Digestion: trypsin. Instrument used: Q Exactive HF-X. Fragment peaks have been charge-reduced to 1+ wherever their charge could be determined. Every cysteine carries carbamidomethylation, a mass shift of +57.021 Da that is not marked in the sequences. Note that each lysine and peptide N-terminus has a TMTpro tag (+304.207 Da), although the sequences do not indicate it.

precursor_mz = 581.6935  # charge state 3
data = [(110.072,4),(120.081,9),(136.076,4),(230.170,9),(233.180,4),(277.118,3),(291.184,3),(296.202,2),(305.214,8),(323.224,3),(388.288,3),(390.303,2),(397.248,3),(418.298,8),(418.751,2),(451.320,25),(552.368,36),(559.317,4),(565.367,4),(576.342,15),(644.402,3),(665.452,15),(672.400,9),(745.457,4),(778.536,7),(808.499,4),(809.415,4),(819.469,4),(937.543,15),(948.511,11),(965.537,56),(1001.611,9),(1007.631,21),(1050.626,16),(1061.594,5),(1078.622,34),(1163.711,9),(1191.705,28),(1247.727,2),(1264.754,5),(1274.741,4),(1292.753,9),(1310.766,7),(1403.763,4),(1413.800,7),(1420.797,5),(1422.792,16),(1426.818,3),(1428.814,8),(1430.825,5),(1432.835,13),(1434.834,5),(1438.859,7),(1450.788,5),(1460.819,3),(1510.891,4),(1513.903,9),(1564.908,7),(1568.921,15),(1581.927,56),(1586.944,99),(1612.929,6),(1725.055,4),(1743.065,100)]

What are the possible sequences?
RDIFELLTK (confidence 0.99)

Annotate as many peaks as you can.
y1 +K 451.320, y2 +T 552.368, y3 +L 665.452, y4 +L 778.536, b2 +RD 576.342, b4++ +IF 418.751, b5 +E 965.537, b6 +L 1078.622, b7 +L 1191.705, b8 +T 1292.753, y8-H2O 1264.754, b2-NH3 559.317, b3-NH3 672.400, b4-NH3 819.469, b5-NH3 948.511, b6-NH3 1061.594, b8-H2O 1274.741, a5 937.543, a6 1050.626, a7 1163.711, prec 1743.065, imm(F) 120.081, cleaved tag 305.214

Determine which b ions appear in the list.
b2, b4, b5, b6, b7 and b8.

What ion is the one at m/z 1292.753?
The signal at m/z 1292.753 is annotated b8: the first 8 residues (RDIFELLT), charge 1+.

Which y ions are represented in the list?
y1, y2, y3 and y4.